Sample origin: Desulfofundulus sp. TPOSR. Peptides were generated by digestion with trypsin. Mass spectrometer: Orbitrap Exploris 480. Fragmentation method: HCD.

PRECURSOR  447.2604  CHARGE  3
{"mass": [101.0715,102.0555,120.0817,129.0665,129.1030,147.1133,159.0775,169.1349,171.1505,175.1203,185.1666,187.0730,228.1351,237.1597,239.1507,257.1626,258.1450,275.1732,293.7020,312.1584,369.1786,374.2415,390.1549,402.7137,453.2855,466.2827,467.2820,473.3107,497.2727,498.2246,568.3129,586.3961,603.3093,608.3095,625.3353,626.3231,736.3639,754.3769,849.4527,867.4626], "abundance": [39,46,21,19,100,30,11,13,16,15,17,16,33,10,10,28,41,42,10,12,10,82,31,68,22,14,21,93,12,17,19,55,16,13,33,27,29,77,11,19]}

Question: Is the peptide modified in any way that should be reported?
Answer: No modification to report.

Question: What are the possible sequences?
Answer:
1. GAKPVDGELVVQK (confidence 0.99)

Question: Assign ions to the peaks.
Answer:
147.11  y1+
275.17  y2+
374.24  y3+
473.31  y4+
237.16  y4++
586.40  y5+
293.70  y5++
129.07  b2+
257.16  b3+
453.29  b5+
568.31  b6+
625.34  b7+
754.38  b8+
867.46  b9+
129.10  y1-H2O+
258.15  y2-NH3+
239.15  b3-H2O+
120.08  b3-H2O++
608.31  b7-NH3+
736.36  b8-H2O+
369.18  b8-NH3++
849.45  b9-H2O+
101.07  a2+
159.08  GE-CO internal
187.07  GE internal
228.14  VQ internal
312.16  PVD internal
498.22  PVDGE internal
102.06  immonium E

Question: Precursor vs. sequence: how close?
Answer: +6.5 ppm, based on a calculated m/z of 447.2575.

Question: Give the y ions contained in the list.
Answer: y1, y2, y3, y4 and y5.